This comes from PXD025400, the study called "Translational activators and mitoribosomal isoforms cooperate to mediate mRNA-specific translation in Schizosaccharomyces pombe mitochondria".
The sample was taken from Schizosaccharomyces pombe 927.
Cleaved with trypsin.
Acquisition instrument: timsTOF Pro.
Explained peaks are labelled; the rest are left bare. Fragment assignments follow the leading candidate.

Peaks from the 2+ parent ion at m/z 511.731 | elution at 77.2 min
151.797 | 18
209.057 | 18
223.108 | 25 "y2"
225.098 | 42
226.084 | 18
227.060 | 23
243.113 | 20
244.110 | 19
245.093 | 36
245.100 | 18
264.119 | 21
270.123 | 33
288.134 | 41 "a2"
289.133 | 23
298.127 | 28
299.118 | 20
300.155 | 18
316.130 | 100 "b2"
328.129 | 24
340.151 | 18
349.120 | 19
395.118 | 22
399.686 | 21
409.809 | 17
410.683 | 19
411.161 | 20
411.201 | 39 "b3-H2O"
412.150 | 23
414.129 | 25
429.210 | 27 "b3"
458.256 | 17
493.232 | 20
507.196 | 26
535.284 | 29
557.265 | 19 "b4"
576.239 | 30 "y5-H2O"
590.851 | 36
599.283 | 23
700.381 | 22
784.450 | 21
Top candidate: EWLQDQGF
Posterior probability: 0.99
Other possibilities: none found
Molecular formula: C47H63N11O15 | Organism: Schizosaccharomyces pombe | Order not shown by the fragments: E1-W2, D5-Q6, G7-F8